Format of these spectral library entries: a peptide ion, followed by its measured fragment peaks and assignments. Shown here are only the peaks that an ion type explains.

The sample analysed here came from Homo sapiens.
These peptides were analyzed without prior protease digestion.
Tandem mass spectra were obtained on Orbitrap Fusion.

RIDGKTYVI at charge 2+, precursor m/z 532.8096
1. 136.076	32 (Imm-Y)
2. 385.220	28 (b3)
3. 570.337	36 (b5)
4. 653.374	26 (b6-H2O)
5. 671.384	19 (b6)
6. 806.453	59 (a7)
7. 816.436	16 (b7-H2O)
8. 834.447	43 (b7)
9. 905.522	121 (a8)
10. 933.515	37 (b8)
11. 1064.612	1000 (precursor)
How sure: very strong, 99%

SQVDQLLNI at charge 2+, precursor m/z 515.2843
1. 84.043	57 (Imm-Q-NH3)
2. 86.096	1000 (Imm-L/I)
3. 87.055	61 (Imm-N)
4. 101.071	69 (Imm-Q)
5. 132.101	305 (y1)
6. 216.098	222 (b2)
7. 228.134	77 (y2-H2O)
8. 229.118	148 (y2-NH3)
9. 246.145	263 (y2)
10. 315.166	49 (b3)
11. 343.162	60 (int(QVD))
12. 357.178	39 (int(DQL))
13. 359.229	45 (y3)
14. 430.195	45 (b4)
15. 472.313	61 (y4)
16. 506.769	49 (precursor-NH3^2)
17. 558.253	130 (b5)
18. 653.328	71 (b6-H2O)
19. 654.314	39 (b6-NH3)
20. 671.336	367 (b6)
21. 766.417	61 (b7-H2O)
22. 784.422	556 (b7)
23. 881.441	40 (b8-NH3)
24. 898.470	177 (b8)
How sure: very strong, 99%